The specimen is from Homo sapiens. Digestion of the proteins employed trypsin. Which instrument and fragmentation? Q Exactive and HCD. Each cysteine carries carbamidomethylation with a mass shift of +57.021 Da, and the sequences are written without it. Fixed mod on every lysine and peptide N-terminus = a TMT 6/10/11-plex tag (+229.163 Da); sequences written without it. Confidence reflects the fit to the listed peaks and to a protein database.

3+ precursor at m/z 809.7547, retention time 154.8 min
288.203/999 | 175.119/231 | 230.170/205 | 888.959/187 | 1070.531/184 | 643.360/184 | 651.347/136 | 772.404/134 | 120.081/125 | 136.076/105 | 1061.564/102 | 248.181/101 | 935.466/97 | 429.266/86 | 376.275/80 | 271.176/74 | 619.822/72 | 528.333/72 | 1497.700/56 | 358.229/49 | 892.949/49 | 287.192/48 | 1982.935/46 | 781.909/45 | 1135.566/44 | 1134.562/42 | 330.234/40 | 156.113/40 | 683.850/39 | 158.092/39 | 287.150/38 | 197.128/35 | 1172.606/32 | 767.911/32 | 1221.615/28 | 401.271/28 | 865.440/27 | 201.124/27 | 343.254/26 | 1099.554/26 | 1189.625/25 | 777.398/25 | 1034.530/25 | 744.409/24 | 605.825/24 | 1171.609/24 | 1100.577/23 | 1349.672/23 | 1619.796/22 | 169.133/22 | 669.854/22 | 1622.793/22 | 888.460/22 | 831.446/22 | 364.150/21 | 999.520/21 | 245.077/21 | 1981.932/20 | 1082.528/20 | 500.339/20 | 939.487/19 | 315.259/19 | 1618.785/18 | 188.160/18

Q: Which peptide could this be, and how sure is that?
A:
1. GAAVDEYFRQPVVDTFDIR - very high, 99%

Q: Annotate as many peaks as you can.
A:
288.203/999 y2 | 175.119/231 y1 | 230.170/205 cleaved tag | 888.959/187 b14(2+) | 1070.531/184 b17(2+) | 643.360/184 b5 | 651.347/136 y5 | 772.404/134 b6 | 120.081/125 imm F | 136.076/105 imm Y | 1061.564/102 y9 | 248.181/101 unknown | 935.466/97 b7 | 429.266/86 b3 | 376.275/80 unknown | 271.176/74 y2-17 | 619.822/72 b9(2+) | 528.333/72 b4 | 1497.700/56 unknown | 358.229/49 b2 | 892.949/49 y14(2+) | 287.192/48 b1 | 1982.935/46 unknown | 781.909/45 b12(2+) | 1135.566/44 unknown | 1134.562/42 unknown | 330.234/40 a2 | 156.113/40 unknown | 683.850/39 b10(2+) | 158.092/39 y1-17 | 287.150/38 unknown | 197.128/35 int. PV | 1172.606/32 y10-18 iso1 | 767.911/32 unknown | 1221.615/28 b9-17 | 401.271/28 a3 | 865.440/27 y7 | 201.124/27 unknown | 343.254/26 unknown | 1099.554/26 unknown | 1189.625/25 y10 | 777.398/25 unknown | 1034.530/25 unknown | 744.409/24 a6 | 605.825/24 unknown | 1171.609/24 y10-18 | 1100.577/23 unknown | 1349.672/23 b10-17 | 1619.796/22 unknown | 169.133/22 int. PV-28 | 669.854/22 unknown | 1622.793/22 unknown | 888.460/22 unknown | 831.446/22 b13(2+) | 364.150/21 int. DTF | 999.520/21 unknown | 245.077/21 int. DE | 1981.932/20 unknown | 1082.528/20 b8 | 500.339/20 a4 | 939.487/19 b15(2+) | 315.259/19 unknown | 1618.785/18 unknown | 188.160/18 unknown